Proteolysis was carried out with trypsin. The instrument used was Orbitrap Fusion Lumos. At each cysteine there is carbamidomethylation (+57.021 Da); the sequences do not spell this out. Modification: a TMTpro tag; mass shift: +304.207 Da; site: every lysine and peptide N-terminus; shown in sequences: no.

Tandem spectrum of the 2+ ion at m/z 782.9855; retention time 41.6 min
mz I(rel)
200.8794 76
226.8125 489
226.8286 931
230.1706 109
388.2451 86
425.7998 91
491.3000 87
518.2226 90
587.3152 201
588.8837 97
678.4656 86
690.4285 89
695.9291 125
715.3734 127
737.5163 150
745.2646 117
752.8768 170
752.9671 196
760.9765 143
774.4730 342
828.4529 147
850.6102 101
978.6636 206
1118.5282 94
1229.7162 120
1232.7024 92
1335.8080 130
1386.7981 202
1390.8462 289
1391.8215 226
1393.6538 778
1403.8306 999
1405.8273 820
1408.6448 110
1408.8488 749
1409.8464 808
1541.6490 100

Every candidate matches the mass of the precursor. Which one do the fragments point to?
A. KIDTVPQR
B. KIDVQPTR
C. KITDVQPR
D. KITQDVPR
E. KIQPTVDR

Result: E, KIQPTVDR.

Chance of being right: 0.99
What each peak is: 587.32 y5 | 715.37 y6 | 828.45 y7 | 737.52 b1 | 850.61 b2 | 978.66 b3 | 588.88 b5++ | 1390.85 b7 | 695.93 b7++ | 774.47 prec-NH3++